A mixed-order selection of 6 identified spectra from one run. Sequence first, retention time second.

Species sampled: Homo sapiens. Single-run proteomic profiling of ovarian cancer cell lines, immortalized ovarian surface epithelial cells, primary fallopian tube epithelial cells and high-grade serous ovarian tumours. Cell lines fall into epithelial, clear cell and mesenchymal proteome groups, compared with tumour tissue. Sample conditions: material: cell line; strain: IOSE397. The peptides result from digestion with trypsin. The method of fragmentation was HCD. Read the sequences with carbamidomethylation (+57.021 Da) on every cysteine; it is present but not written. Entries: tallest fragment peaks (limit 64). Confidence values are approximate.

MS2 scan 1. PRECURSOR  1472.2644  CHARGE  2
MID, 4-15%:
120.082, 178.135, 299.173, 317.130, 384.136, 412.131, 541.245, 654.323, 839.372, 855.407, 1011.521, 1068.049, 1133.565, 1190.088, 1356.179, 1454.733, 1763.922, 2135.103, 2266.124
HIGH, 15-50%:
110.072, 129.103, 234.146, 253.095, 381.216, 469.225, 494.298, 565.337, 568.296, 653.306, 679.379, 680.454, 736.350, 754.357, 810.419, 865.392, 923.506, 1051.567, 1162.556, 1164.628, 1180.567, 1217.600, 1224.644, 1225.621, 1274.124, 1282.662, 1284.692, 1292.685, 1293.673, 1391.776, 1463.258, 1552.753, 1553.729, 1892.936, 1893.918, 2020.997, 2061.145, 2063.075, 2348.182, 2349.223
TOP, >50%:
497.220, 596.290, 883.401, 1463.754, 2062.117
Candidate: LMDHVGTEPSIKEDQVIQLMNAIFSK, 0.99
Peak identities: H immonium 110.072, F immonium 120.082, y1-18 129.103, y2 234.146, int. DH 253.095, int. NAI 299.173, int. MNA 317.130, y3 381.216, int. MDH 384.136, a4 469.225, y4 494.298, b4 497.220, y5 565.337, a5 568.296, b5 596.290, b6 653.306, y6 679.379, b7-18 736.350, b7 754.357, y7 810.419, a8 855.407, b8-18 865.392, b8 883.401, y8 923.506, y9 1051.567, b11-18 1162.556, y10 1164.628, b11 1180.567, b21^2+ 1190.088, b22^2+ 1225.621, y23^2+ 1292.685, y12 1391.776, precursor-18^2+ 1463.258, precursor-17^2+ 1463.754, b14 1552.753, y15 1763.922, b17 1892.936, b18 2020.997, y18 2061.145, y21 2348.182
Retention time: 241.9 min

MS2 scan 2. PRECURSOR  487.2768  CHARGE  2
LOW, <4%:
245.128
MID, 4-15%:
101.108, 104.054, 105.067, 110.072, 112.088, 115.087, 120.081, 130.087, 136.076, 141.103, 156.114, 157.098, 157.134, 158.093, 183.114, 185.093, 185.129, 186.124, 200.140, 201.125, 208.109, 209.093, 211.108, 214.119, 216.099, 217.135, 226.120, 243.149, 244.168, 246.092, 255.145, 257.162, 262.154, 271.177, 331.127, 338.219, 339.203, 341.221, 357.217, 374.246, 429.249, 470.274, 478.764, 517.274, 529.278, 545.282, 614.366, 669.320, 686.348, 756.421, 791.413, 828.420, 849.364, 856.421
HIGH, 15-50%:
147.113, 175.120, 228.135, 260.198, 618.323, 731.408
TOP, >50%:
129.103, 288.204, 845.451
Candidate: KNITNDIR, 0.99
Peak identities: a1 101.108, R-17 immonium 112.088, y1-17 158.093, y1 175.120, int. NI-28 200.140, int. TN 216.099, b2-17 226.120, int. NI 228.135, b2 243.149, y2-17 271.177, y2 288.204, int. TND 331.127, b3-18 338.219, b3-17 339.203, precursor-17^2+ 478.764, y4 517.274, y5 618.323, b6-17 669.320, b6 686.348, y6 731.408, y7-17 828.420, y7 845.451
Retention time: 33.5 min

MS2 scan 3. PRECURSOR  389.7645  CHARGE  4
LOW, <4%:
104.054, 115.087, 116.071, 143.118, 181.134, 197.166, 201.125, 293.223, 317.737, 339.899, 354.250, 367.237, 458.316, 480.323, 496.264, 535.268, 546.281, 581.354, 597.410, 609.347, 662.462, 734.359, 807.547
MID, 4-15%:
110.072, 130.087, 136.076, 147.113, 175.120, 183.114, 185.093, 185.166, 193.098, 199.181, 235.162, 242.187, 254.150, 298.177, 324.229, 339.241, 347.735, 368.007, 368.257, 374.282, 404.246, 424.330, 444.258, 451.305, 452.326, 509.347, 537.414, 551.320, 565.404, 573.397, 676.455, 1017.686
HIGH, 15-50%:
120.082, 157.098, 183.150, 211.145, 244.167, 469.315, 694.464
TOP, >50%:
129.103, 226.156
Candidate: SPIIKPLIPKPKPK, 0.99
Peak identities: y1-18 129.103, y1-17 130.087, y1 147.113, a2 157.098, b2 185.093, y2-18 226.156, y4^2+ 235.162, y2 244.167, b3 298.177, int. PII 324.229, int. IKP 339.241, y9^3+ 339.899, y6^2+ 347.735, y3-18 354.250, y13^4+ 368.007, y13^4+ M+1 368.257, y4-18 451.305, int. PIIK 452.326, y4 469.315, b9^2+ 480.323, y9^2+ 509.347, y10^2+ 573.397, y5 597.410, int. PIIKPL 662.462, y6 694.464, y7 807.547, y9 1017.686
Retention time: 77.0 min

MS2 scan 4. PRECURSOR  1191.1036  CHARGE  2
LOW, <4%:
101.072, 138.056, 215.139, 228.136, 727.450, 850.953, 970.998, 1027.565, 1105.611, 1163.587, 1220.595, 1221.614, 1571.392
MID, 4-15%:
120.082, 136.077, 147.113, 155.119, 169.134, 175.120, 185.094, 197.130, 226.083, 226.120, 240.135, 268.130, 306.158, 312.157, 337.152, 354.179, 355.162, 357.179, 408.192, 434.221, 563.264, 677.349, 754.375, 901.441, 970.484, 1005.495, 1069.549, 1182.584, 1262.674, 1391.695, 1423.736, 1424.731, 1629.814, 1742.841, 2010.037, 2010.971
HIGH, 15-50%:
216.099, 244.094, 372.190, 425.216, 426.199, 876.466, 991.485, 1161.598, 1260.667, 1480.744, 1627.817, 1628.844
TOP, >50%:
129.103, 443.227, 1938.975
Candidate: NEKAPVDFGYVGIDSILEQMR, 0.99
Peak identities: Q immonium 101.072, F immonium 120.082, Y immonium 136.077, int. PV-28 169.134, y1 175.120, int. PV 197.130, a2 216.099, b2-18 226.083, b2 244.094, y2 306.158, int. PVD 312.157, b3-18 354.179, b3-17 355.162, b3 372.190, b4-18 425.216, b4-17 426.199, y3 434.221, b4 443.227, y4 563.264, b7 754.375, y7 876.466, b8 901.441, y8 991.485, y18^2+ 1005.495, y19^2+ 1069.549, y10 1161.598, precursor-17^2+ 1182.584, b11 1220.595, y11 1260.667, y12 1423.736, y12 M+1 1424.731, y13 1480.744, y14 1627.817, y15 1742.841, y17 1938.975, y18 2010.037
Retention time: 233.4 min

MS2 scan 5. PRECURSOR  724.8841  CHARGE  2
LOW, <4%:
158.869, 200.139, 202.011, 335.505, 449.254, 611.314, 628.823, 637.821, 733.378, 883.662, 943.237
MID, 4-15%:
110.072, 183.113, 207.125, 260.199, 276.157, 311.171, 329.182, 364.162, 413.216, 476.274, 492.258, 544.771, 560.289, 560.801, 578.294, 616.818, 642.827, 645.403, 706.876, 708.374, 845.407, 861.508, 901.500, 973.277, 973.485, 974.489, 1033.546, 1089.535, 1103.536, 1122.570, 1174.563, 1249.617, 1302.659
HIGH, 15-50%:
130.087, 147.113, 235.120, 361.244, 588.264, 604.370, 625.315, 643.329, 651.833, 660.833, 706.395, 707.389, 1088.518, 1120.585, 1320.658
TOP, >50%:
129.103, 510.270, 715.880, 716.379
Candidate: KAESGDKEKDTLK, 0.99
Peak identities: y1-18 129.103, y1-17 130.087, y1 147.113, b2-17 183.113, b2 200.139, y2 260.199, b3-18 311.171, b3 329.182, y3 361.244, y4 476.274, b10^2+ 544.771, y10^2+ 560.801, b6 588.264, y5 604.370, y11^2+ 625.315, b12-18^2+ 642.827, b12-17^2+ 643.329, b12^2+ 651.833, y12^2+ 660.833, precursor-18^2+ 715.880, precursor-17^2+ 716.379, b8 845.407, y7 861.508, b9 973.485, y9 1033.546, b10 1088.518, y10-17 1103.536, y10 1120.585, y11 1249.617, b12 1302.659, y12 1320.658
Retention time: 16.8 min

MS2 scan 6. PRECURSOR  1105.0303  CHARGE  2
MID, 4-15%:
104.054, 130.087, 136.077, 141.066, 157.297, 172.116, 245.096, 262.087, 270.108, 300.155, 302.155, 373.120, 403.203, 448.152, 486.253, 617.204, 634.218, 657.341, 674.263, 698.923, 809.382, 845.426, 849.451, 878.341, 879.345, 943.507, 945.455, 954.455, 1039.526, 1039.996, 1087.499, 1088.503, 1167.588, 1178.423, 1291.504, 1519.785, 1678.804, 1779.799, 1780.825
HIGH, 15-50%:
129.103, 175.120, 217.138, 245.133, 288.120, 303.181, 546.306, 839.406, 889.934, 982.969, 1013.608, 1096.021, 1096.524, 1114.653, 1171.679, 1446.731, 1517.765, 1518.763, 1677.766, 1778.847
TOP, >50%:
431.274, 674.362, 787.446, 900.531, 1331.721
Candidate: MLGETCADCGTILLQDKQR, 0.99
Peak identities: M immonium 104.054, y1 175.120, a2 217.138, b2 245.133, int. TC 262.087, int. GET-18 270.108, int. GET 288.120, int. LGE 300.155, b3 302.155, y2 303.181, y3 431.274, int. GETC 448.152, y4 546.306, y5-17 657.341, b6-18 674.263, y5 674.362, y6 787.446, y14^2+ 839.406, b8 878.341, b8 M+1 879.345, y15^2+ 889.934, y7 900.531, y16-18^2+ 945.455, y16^2+ 954.455, y17^2+ 982.969, y8 1013.608, precursor-18^2+ 1096.021, precursor-17^2+ 1096.524, y9 1114.653, y10 1171.679, b11-18 1178.423, b12-18 1291.504, y11 1331.721, y12 1446.731, y13 1517.765, y13 M+1 1518.763, y15 1778.847
Retention time: 124.7 min